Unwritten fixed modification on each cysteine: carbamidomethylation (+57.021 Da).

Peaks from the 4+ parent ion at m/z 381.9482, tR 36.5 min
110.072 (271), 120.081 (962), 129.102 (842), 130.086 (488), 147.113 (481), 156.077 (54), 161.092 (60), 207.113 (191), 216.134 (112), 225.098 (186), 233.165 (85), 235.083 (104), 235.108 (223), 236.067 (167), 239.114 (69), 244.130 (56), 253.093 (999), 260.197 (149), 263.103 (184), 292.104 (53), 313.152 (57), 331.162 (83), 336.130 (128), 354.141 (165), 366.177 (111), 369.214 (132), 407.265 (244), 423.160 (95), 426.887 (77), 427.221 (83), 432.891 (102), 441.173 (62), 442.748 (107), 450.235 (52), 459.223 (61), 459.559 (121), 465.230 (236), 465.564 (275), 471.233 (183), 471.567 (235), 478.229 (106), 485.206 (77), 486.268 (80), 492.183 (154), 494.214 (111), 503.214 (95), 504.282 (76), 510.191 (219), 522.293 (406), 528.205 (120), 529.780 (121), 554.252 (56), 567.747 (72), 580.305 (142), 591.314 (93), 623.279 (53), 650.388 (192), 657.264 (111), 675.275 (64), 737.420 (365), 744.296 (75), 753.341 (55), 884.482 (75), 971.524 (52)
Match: LDHTSSFSKDFLK (almost certain, 99%)
PTMs: none | Formula: C69H105N17O22 | Intensity explained: 76% | Bonds covered: 12 of 12 | Source protein: Protein phosphatase Slingshot homolog 1 (SSH1, Q8WYL5) | Location: 905-917 | Protein's organism: Homo sapiens | Measured neutral mass: 1523.764 Da
Assigned peaks: H immonium (110.072), F immonium (120.081), y1-H2O (129.102), y1-NH3 (130.086), y1 (147.113), internal SF-CO (207.113), internal SK (216.134), internal DH-CO (225.098), internal SF (235.108), internal HT (239.114), internal KD (244.130), internal DH (253.093), y2 (260.197), internal DF (263.103), internal SKD-H2O (313.152), internal SKD (331.162), internal DHT-H2O (336.130), internal DHT (354.141), b3 (366.177), y6^2 (369.214), y3 (407.265), y11^3 (432.891), internal DHTS (441.173), y7^2 (442.748), internal SFSK (450.235), y12^3 (471.233), y12^3 13C (471.567), internal FSKD (478.229), y8^2 (486.268), y4-H2O (504.282), y4 (522.293), y9^2 (529.780), b5 (554.252), y10^2 (580.305), b6-H2O (623.279), y5 (650.388), y6 (737.420), y7 (884.482), y8 (971.524)

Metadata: The sample analysed here came from Homo sapiens. The peptides come from proteins digested with trypsin. The spectra were recorded with HCD fragmentation.